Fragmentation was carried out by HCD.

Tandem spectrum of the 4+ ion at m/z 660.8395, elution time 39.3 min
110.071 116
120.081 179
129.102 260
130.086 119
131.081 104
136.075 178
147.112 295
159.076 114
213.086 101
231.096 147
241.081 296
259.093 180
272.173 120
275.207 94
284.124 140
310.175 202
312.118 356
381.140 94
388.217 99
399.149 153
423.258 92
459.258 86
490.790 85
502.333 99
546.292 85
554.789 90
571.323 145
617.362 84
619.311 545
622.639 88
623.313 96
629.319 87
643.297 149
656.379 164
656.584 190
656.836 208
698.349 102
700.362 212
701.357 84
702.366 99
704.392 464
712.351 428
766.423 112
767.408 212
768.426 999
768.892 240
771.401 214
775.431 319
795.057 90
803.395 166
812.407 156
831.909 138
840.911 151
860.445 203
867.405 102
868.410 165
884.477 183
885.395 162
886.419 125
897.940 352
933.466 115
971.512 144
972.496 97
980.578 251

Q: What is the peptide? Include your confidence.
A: RITAEEAISHEWISGNAASDKNIK, probability 0.99

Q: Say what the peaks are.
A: 619.311: b11 2+ | 704.392: y6 | 712.351: b12 2+ | 897.940: b16 2+ | 775.431: y7 | 241.081: int EE-H2O | 147.112: y1 | 129.102: y1-H2O | 768.892: b13 2+ | 771.401: b7 | 700.362: b6 | 656.836: p-NH3 4+ 13C | 656.584: p-NH3 4+ | 884.477: b8 | 259.093: int EE | 803.395: b14-H2O 2+ | 812.407: b14 2+ | 840.911: b15 2+ | 231.096: int EE-CO | 571.323: b5 | 971.512: b9 | 831.909: b15-H2O 2+ | 130.086: y1-NH3 | 110.071: imm. H | 933.466: b17 2+ | 159.076: int AS | 131.081: int AS-CO | 502.333: y4 | 388.217: y7 2+ | 702.366: y13 2+ | 554.789: b10 2+ | 622.639: b17 3+ | 617.362: y5

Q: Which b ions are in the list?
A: b5, b6, b7, b8, b9, b10, b11, b12, b13, b14, b15, b16 and b17.

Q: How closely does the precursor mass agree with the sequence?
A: The calculated value is m/z 660.8399, and the resulting error is -0.5 ppm.

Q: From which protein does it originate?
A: CaM kinase-like vesicle-associated protein (CAMKV, Q8NCB2), residues 274 to 297.